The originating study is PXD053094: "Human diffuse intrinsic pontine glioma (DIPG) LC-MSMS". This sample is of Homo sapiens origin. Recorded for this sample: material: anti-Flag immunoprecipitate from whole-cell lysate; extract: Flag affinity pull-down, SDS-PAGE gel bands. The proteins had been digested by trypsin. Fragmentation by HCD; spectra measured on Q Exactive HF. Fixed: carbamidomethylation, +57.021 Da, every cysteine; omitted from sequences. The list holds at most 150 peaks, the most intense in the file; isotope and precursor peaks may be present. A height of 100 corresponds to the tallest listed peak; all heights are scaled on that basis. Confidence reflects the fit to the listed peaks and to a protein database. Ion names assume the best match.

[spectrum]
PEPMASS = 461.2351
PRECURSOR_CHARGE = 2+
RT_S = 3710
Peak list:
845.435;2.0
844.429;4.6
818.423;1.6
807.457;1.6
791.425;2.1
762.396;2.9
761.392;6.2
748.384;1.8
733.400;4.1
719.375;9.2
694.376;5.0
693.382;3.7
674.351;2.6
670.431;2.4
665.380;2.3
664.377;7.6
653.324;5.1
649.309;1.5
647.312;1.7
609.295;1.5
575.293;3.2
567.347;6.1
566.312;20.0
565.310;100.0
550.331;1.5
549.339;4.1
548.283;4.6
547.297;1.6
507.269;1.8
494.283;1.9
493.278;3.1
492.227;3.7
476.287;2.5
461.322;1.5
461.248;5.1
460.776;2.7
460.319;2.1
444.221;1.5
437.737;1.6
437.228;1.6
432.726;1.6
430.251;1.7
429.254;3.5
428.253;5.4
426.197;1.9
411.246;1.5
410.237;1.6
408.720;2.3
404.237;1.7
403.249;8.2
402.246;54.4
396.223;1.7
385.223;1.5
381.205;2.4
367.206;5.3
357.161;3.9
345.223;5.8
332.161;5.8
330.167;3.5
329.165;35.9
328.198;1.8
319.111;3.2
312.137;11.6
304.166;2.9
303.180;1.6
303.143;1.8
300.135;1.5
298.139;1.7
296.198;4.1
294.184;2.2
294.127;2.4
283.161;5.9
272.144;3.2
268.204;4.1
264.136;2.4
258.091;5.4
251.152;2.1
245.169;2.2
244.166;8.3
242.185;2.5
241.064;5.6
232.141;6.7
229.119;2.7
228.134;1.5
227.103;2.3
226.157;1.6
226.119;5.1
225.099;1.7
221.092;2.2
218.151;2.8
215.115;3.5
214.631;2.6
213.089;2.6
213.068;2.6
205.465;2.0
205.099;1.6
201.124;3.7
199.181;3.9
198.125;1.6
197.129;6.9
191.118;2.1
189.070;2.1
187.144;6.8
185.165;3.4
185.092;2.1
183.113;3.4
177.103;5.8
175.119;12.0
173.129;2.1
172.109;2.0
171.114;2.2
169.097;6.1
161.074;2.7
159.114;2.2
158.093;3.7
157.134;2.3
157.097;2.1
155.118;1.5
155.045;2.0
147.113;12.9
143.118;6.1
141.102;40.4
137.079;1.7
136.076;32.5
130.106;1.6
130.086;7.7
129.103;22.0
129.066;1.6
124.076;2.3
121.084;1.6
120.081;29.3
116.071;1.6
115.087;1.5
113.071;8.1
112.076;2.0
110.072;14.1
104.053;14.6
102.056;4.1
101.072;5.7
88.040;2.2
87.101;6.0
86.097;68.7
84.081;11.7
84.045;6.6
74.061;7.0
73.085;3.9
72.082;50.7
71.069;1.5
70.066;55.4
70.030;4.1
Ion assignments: 175.119 is y1, 232.141 is y2, 345.223 is y3, 402.246 is y4, 565.310 is y5, 283.161 is y5++, 664.377 is y6, 733.400 is y7, 367.206 is y7++, 432.726 is y8++, 189.070 is b2, 258.091 is b3, 357.161 is b4, 158.093 is y1-NH3, 215.115 is y2-NH3, 328.198 is y3-NH3, 385.223 is y4-NH3, 548.283 is y5-NH3, 161.074 is a2, 329.165 is a4, 141.102 is internal S[Dehydrated]V-CO, 143.118 is internal GL-CO, 169.097 is internal S[Dehydrated]V, 171.114 is internal GL, 221.092 is internal YG, 228.134 is internal GLG, 332.161 is internal S[Dehydrated]VY, 72.082 is imm V, 86.097 is imm L/I, 104.053 is imm M, 136.076 is imm Y, 73.085 is imm V M+1, 87.101 is imm L/I M+1, 137.079 is imm Y M+1, 330.167 is a4 M+1, 403.249 is y4 M+1, 566.312 is y5 M+1, 665.380 is y6 M+1
First choice: GMS[Dehydrated]VYGLGR (0.90)
Modified residues: dehydration on S3 | Theoretical neutral mass: 920.4538 Da | Bonds covered: 8 of 8 | Source protein: Calponin-3 (CNN3, Q15417) | Protein's organism: Homo sapiens | Neutral mass: 920.456 Da